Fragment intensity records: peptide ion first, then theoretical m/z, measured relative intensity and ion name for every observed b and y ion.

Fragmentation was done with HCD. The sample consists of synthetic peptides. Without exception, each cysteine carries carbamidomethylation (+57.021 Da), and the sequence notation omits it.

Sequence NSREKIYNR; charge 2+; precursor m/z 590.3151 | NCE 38
(175.119,100%) [y1] (202.082,11%) [b2] (289.162,13%) [y2] (347.206,2%) [y5++] (358.183,16%) [b3]
(364.706,2%) [b6++] (446.238,4%) [b7++] (452.225,34%) [y3] (487.226,8%) [b4] (489.778,7%) [y7++]
(503.259,5%) [b8++] (533.294,8%) [y8++] (565.309,37%) [y4] (615.321,22%) [b5] (693.404,38%) [y5]
(728.405,17%) [b6] (822.447,55%) [y6] (891.468,16%) [b7] (978.548,8%) [y7] (1005.511,29%) [b8]

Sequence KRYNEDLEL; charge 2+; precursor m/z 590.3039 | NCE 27
(132.102,15%) [y1] (261.145,11%) [y2] (285.203,3%) [b2] (346.180,2%) [b5++] (374.229,4%) [y3]
(403.693,33%) [b6++] (448.267,1%) [b3] (460.235,39%) [b7++] (524.757,100%) [b8++] (562.310,5%) [b4]
(691.352,11%) [b5] (806.379,51%) [b6] (919.463,54%) [b7] (1048.506,29%) [b8] (1051.505,2%) [y8]

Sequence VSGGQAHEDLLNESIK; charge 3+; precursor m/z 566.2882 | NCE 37
(147.113,85%) [y1] (187.108,51%) [b2] (260.197,40%) [y2] (347.229,57%) [y3] (476.271,17%) [y4]
(590.314,54%) [y5] (599.309,62%) [y10++] (634.828,25%) [y11++] (703.398,28%) [y6] (727.368,19%) [y13++]
(755.878,50%) [y14++] (799.394,100%) [y15++] (816.483,25%) [y7] (931.509,44%) [y8] (1060.552,70%) [y9]
(1197.611,50%) [y10] (1268.648,19%) [y11]

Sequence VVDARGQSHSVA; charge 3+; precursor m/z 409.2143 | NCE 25
(189.123,2%) [y2] (199.144,14%) [b2] (276.155,1%) [y3] (314.171,1%) [b3] (343.167,1%) [y7++]
(413.214,2%) [y4] (456.736,21%) [y9++] (475.744,2%) [b9++] (500.246,1%) [y5] (514.249,100%) [y10++]
(519.260,15%) [b10++] (563.784,60%) [y11++] (685.326,1%) [y7] (813.421,1%) [b8]

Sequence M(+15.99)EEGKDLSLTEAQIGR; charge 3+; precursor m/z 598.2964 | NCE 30
(175.119,11%) [y1] (232.140,24%) [y2] (237.145,3%) [y4++] (277.085,12%) [b2] (337.185,3%) [y6++]
(345.224,28%) [y3] (387.709,14%) [y7++] (406.128,10%) [b3] (410.181,4%) [b7++] (453.697,11%) [b8++]
(473.283,41%) [y4] (510.239,4%) [b9++] (544.320,93%) [y5] (560.763,6%) [b10++] (625.284,6%) [b11++]
(673.363,78%) [y6] (706.271,4%) [b6] (758.902,6%) [y14++] (774.410,100%) [y7] (819.355,8%) [b7]
(823.423,10%) [y15++] (887.495,15%) [y8] (906.387,20%) [b8] (974.527,11%) [y9] (1019.471,10%) [b9]

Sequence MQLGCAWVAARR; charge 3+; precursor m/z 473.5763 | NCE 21
(175.119,1%) [y1] (260.106,22%) [b2] (373.190,3%) [b3] (415.243,1%) [y7++] (473.294,5%) [y4]
(495.259,2%) [y8++] (523.769,29%) [y9++] (580.311,100%) [y10++] (644.341,32%) [y11++]

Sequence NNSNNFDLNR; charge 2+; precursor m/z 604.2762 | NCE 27
(175.119,12%) [y1] (229.093,76%) [b2] (289.162,28%) [y2] (316.125,15%) [b3] (389.696,1%) [y6++]
(402.246,28%) [y3] (430.168,4%) [b4] (446.717,2%) [y7++] (490.233,4%) [y8++] (517.273,59%) [y4]
(544.211,6%) [b5] (547.255,7%) [y9++] (664.341,45%) [y5] (691.279,3%) [b6] (778.384,40%) [y6]
(806.306,1%) [b7] (892.427,61%) [y7] (979.459,100%) [y8] (1093.502,2%) [y9]

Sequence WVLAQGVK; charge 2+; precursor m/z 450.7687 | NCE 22
(147.113,2%) [y1] (286.155,32%) [b2] (303.203,1%) [y3] (308.195,1%) [y6++] (399.239,3%) [b3]
(431.261,2%) [y4] (470.276,1%) [b4] (502.298,14%) [y5] (615.382,100%) [y6] (655.356,1%) [b6]
(714.451,19%) [y7] (754.425,1%) [b7]

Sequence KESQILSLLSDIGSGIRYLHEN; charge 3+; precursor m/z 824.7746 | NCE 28
(133.061,13%) [y1] (258.145,16%) [b2] (262.103,10%) [y2] (345.177,8%) [b3] (393.721,4%) [b7++]
(399.162,58%) [y3] (416.209,4%) [y6++] (450.263,8%) [b8++] (473.235,8%) [b4] (501.262,5%) [y8++]
(506.806,12%) [b9++] (512.246,7%) [y4] (544.778,10%) [y9++] (550.322,5%) [b10++] (573.289,23%) [y10++]
(586.320,34%) [b5] (607.835,13%) [b11++] (629.831,62%) [y11++] (664.377,5%) [b12++] (675.310,6%) [y5]
(687.344,8%) [y12++] (692.888,5%) [b13++] (699.404,34%) [b6] (730.860,25%) [y13++] (786.436,26%) [b7]
(787.402,36%) [y14++] (831.411,17%) [y6] (843.944,15%) [y15++] (887.460,51%) [y16++] (899.507,56%) [b17++]
(899.520,56%) [b8] (944.002,51%) [y17++] (944.495,54%) [y7] (981.039,16%) [b18++] (1000.544,22%) [y18++]
(1001.516,20%) [y8] (1012.604,17%) [b9] (1037.581,100%) [b19++] (1064.573,8%) [y19++] (1088.548,15%) [y9]
(1106.110,51%) [b20++] (1108.089,40%) [y20++] (1145.570,53%) [y10] (1172.611,22%) [y21++] (1214.663,40%) [b11]
(1258.654,10%) [y11] (1373.681,5%) [y12] (1460.713,6%) [y13]

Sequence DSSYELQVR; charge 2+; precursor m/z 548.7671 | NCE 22
(175.119,12%) [y1] (203.066,26%) [b2] (274.187,23%) [y2] (290.098,14%) [b3] (322.690,1%) [y5++]
(402.246,38%) [y3] (404.222,15%) [y6++] (447.738,32%) [y7++] (453.162,5%) [b4] (491.254,4%) [y8++]
(515.330,73%) [y4] (582.204,18%) [b5] (644.373,100%) [y5] (695.288,8%) [b6] (807.436,61%) [y6]
(823.347,3%) [b7] (894.468,55%) [y7] (922.415,3%) [b8]

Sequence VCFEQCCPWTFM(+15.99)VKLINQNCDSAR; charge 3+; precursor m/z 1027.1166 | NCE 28
(175.119,6%) [y1] (260.106,91%) [b2] (333.188,20%) [y3] (407.175,30%) [b3] (448.215,3%) [y4]
(536.217,19%) [b4] (608.246,4%) [y5] (659.830,13%) [y11++] (664.276,13%) [b5] (709.364,6%) [y12++]
(722.289,5%) [y6] (782.882,9%) [y13++] (824.307,4%) [b6] (850.347,9%) [y7] (856.416,16%) [y14++]
(906.940,19%) [y15++] (964.390,34%) [y8] (984.337,5%) [b7] (999.980,7%) [y16++] (1048.506,100%) [y17++]
(1077.474,17%) [y9] (1128.522,49%) [y18++] (1190.558,16%) [y10] (1208.537,54%) [y19++] (1272.566,26%) [y20++]
(1318.653,15%) [y11] (1337.088,27%) [y21++] (1410.622,35%) [y22++]

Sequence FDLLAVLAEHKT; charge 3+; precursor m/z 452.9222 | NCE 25
(193.113,1%) [y3++] (248.160,10%) [y2] (257.635,1%) [y4++] (263.103,67%) [b2] (293.153,7%) [y5++]
(349.695,24%) [y6++] (376.187,19%) [b3] (385.219,13%) [y3] (399.229,15%) [y7++] (434.748,48%) [y8++]
(489.271,5%) [b4] (491.290,61%) [y9++] (514.262,12%) [y4] (547.832,100%) [y10++] (560.308,14%) [b5]
(585.299,38%) [y5] (605.346,81%) [y11++] (619.351,1%) [b11++] (659.376,9%) [b6] (698.383,32%) [y6]
(772.460,1%) [b7] (797.452,12%) [y7] (868.489,20%) [y8] (981.573,3%) [y9]

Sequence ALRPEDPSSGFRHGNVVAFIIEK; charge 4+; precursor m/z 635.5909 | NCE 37
(147.113,24%) [y1] (185.128,8%) [b2] (276.155,15%) [y2] (341.230,10%) [b3] (341.680,4%) [b6++]
(389.239,21%) [y3] (390.206,4%) [b7++] (433.722,3%) [b8++] (502.324,7%) [y4] (541.266,18%) [b15+++]
(567.325,8%) [b5] (574.289,6%) [b16+++] (607.311,38%) [b17+++] (649.392,10%) [y5] (657.333,4%) [b12++]
(658.346,4%) [y18+++] (682.352,100%) [b6] (720.429,16%) [y6] (754.374,5%) [b14++] (755.403,5%) [b21+++]
(793.944,4%) [y14++] (798.417,3%) [b22+++] (811.395,22%) [b15++] (819.497,5%) [y7] (837.460,9%) [y15++]
(860.929,12%) [b16++] (880.976,4%) [y16++] (910.464,4%) [b17++] (945.982,3%) [b18++] (1010.490,3%) [b10]
(1019.516,3%) [b19++]